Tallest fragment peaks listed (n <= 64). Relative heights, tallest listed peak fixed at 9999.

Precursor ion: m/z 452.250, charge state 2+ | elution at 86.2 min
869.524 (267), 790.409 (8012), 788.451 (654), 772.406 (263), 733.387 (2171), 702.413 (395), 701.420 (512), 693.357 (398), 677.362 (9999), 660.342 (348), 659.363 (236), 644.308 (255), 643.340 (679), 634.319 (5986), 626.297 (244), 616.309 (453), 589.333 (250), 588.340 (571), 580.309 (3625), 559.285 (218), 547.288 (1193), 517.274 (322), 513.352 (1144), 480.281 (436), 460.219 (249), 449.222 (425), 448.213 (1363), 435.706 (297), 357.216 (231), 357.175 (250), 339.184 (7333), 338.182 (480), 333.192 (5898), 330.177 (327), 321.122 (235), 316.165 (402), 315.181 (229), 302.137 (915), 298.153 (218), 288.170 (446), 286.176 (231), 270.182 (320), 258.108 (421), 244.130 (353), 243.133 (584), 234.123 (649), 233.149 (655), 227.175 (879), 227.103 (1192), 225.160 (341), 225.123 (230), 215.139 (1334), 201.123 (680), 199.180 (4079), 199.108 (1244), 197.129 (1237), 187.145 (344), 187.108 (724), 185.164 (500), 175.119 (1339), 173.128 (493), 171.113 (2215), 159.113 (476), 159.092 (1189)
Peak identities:
333.192: y2 +WK
547.288: y4 +VD
634.319: y5 +S
733.387: y6 +V
790.409: y7 +G
171.113: b2 +LG
270.182: b3 +V
357.216: b4 +S
315.181: y2-H2O
316.165: y2-NH3
616.309: y5-H2O
772.406: y7-H2O
244.130: int GVS
286.176: int VSV
302.137: int SVD
159.092: immonium W
Best hit: LGVSVDWK, 0.99
Elemental formula: C42H66N10O12
Monoisotopic mass: 902.4862 Da
From protein: Valine--tRNA ligase (valS, O67411)
Position in protein: 132-139
Organism: Aquifex aeolicus
Measured neutral mass: 902.485 Da

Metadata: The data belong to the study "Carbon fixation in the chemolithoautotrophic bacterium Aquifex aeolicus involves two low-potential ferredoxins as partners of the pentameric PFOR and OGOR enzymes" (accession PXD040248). Sampled organism(s): Aquifex aeolicus. Peptides were generated by digestion with trypsin. Setup: Q Exactive, HCD.